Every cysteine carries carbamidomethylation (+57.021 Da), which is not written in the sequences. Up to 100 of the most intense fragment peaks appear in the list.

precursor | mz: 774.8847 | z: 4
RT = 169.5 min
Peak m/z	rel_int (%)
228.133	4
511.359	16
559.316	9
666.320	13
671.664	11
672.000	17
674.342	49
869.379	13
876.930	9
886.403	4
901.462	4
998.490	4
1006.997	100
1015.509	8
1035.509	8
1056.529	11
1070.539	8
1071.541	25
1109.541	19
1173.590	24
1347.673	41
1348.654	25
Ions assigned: y11 (1347.673), y11(2+) (674.342), y14(2+) +YNK (876.930), y16(2+) +PY (1006.997), y16(3+) (671.664), y17(2+) +V (1056.529), b9 (886.403), y16-NH3(2+) (998.490), b9-NH3 (869.379), int. PYYNK (666.320), y16(3+) 13C (672.000)
Putative peptide: NAGADACLLVVPYYNKPTQEGLYQHFK
Chance of being right: 0.60
Other contenders: other 0.40
Measured neutral mass: 3095.510 Da

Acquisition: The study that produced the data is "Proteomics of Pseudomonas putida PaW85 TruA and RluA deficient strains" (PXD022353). Species of origin: Pseudomonas putida KT2440. Digestion of the proteins employed trypsin. Tandem mass spectra were obtained on LTQ Orbitrap XL.